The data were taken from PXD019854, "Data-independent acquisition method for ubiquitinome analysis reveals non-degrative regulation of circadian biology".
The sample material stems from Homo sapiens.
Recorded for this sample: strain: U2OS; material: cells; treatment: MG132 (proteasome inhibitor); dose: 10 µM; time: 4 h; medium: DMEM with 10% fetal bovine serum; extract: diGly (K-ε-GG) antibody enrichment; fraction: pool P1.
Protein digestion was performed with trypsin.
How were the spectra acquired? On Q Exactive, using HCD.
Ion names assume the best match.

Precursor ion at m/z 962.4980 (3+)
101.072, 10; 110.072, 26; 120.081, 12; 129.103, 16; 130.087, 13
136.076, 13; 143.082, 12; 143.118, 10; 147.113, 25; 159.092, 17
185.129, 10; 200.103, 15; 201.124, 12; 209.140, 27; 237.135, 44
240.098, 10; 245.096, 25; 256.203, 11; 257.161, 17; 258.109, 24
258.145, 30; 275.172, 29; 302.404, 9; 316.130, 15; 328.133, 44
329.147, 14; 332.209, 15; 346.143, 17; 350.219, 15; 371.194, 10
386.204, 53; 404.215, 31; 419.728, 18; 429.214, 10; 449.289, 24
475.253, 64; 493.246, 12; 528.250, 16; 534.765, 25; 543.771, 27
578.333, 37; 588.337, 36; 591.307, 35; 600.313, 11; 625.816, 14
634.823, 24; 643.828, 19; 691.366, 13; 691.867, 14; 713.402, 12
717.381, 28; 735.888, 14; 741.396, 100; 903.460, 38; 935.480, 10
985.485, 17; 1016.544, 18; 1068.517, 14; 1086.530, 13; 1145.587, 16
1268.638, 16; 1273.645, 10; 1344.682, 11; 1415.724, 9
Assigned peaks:
147.113  y1 +K
275.172  y2 +Q
404.215  y3 +E
475.253  y4 +A
588.337  y5 +L
717.381  y6 +E
903.460  y7 +W
1016.544  y8 +L
1145.587  y9 +E
1273.645  y10 +Q
1344.682  y11 +A
1415.724  y12 +A
1268.638  y22++
237.135  b2 +HV
350.219  b3 +L
449.289  b4 +V
578.333  b5 +E
741.396  b6 +Y
419.728  b7++ +P
985.485  b8 +M[+15.9949]
493.246  b8++
1086.530  b9 +T
543.771  b9++
600.313  b10++ +L
643.828  b11++ +S
735.888  b13++ +LA
935.480  b17++
129.103  y1-H2O
130.087  y1-NH3
257.161  y2-H2O
258.145  y2-NH3
386.204  y3-H2O
332.209  b3-H2O
1068.517  b9-H2O
534.765  b9-H2O++
591.307  b10-H2O++
634.823  b11-H2O++
691.366  b12-H2O++
209.140  a2
713.402  a6
143.082  internal-AA
185.129  internal-LA
200.103  internal-AQ
201.124  internal-LS
240.098  internal-QE-H2O
245.096  internal-PM[+15.9949]
258.109  internal-QE
316.130  internal-WE
328.133  internal-PM[+15.9949]T-H2O
329.147  internal-AQE
346.143  internal-PM[+15.9949]T
371.194  internal-QEL
429.214  internal-ELW
101.072  immonium Q
110.072  immonium H
136.076  immonium Y
159.092  immonium W
691.867  b12-H2O++ M+1
Potential peptides: {"HVLVEYPM[+15.9949]TLSLAAAQELWELAEQK": "99%"}
Monoisotopic mass: 2884.4681 Da
Precursor error: +1.4 ppm
Intensity explained: 95%
Backbone bonds with an ion: 22 of 24
Organism: Homo sapiens
Neutral mass: 2884.472 Da
Order taken from the database: H1-V2, L12-A13